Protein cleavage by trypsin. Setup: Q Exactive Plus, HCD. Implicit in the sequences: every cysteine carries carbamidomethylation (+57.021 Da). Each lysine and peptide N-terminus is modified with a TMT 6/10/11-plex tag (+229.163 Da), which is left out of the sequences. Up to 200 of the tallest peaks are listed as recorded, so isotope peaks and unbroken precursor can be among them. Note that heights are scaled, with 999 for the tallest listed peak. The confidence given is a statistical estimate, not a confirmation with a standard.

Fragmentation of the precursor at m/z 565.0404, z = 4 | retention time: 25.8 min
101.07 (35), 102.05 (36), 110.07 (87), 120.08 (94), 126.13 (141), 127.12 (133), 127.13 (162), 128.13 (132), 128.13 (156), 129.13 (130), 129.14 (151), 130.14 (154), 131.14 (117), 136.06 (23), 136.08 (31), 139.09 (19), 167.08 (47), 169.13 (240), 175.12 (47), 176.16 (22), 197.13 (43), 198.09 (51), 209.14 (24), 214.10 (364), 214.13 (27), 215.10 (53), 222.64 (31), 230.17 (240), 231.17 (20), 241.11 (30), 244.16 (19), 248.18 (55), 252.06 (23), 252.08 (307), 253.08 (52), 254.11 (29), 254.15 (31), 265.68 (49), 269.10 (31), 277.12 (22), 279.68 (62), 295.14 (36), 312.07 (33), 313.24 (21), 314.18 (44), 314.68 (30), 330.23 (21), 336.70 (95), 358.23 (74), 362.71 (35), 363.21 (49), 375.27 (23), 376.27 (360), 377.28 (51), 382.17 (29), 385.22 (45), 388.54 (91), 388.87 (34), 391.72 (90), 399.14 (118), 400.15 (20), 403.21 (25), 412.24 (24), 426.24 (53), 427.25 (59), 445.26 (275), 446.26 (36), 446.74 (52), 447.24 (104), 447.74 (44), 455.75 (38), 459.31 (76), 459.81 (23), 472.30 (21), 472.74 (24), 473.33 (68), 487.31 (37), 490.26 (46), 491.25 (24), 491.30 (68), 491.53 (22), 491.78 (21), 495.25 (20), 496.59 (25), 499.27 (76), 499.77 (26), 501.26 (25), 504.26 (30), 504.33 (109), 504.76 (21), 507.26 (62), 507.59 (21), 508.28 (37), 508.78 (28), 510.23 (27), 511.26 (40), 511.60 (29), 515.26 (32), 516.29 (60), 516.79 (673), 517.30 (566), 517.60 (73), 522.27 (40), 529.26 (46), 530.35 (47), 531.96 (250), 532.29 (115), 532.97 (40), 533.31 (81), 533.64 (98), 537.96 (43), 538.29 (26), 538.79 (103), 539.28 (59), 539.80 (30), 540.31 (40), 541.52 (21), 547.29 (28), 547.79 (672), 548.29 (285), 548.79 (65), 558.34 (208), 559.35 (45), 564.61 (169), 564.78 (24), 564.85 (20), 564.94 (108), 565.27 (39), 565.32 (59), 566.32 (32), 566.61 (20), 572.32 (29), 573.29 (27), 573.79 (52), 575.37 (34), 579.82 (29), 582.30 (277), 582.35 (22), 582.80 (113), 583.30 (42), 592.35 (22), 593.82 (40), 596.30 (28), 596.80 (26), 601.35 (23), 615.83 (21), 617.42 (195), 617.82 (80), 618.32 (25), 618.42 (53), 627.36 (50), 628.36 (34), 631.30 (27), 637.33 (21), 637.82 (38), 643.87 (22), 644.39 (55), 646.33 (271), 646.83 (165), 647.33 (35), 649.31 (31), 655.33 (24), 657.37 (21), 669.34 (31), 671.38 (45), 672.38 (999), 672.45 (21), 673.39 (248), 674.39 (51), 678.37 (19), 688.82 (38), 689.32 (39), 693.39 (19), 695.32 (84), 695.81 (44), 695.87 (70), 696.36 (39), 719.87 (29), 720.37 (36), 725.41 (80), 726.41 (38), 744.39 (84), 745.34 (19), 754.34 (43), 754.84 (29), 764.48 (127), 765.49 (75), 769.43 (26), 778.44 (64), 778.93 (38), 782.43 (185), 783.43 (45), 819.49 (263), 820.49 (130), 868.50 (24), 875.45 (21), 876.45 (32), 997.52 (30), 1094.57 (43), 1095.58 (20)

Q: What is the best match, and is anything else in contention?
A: {"QSLNPVGAS[+79.9663]PSQGPHDK": "99%"}

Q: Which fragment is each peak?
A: y1 at 376.27; y2 at 491.30; y4 at 725.41; y4++ at 363.21; y5 at 782.43; y5++ at 391.72; y6++ at 455.75; y7 at 997.52; y7++ at 499.27; y8 at 1094.57; y8++ at 547.79; y11++ at 695.32; y13+++ at 529.26; b1 at 358.23; b2 at 445.26; b3 at 558.34; b4 at 672.38; b5 at 769.43; b6 at 868.50; y6-H2O++ at 446.74; y6-NH3++ at 447.24; y7-H2O++ at 490.26; y8-H2O++ at 538.79; y9-H3PO4++ at 582.30; y10-H3PO4++ at 617.82; y11-H3PO4++ at 646.33; y12-H3PO4++ at 695.87; y13-H3PO4++ at 744.39; b2-H2O at 427.25; a1 at 330.23; a3 at 530.35; a4 at 644.39; int. PV-CO at 169.13; int. PV at 197.13; int. PVG at 254.15; Q immonium at 101.07; H immonium at 110.07; cleaved tag at 230.17; tag reporter at 126.13; tag reporter at 127.12; tag reporter at 127.13; tag reporter at 128.13; tag reporter at 128.13; tag reporter at 129.13; tag reporter at 129.14; tag reporter at 130.14; tag reporter at 131.14; cleaved tag isotope at 231.17; y1 isotope at 377.28; b2 isotope at 446.26; y6-NH3++ isotope at 447.74; y7++ isotope at 499.77; y8-H2O++ isotope at 539.28; y8++ isotope at 548.29; y8++ 2nd isotope at 548.79; b3 isotope at 559.35; y9-H3PO4++ isotope at 582.80; y9-H3PO4++ 2nd isotope at 583.30; y10-H3PO4++ isotope at 618.32; y11-H3PO4++ isotope at 646.83; y11-H3PO4++ 2nd isotope at 647.33; b4 isotope at 673.39; b4 2nd isotope at 674.39; y4 isotope at 726.41; y5 isotope at 783.43; y8 isotope at 1095.58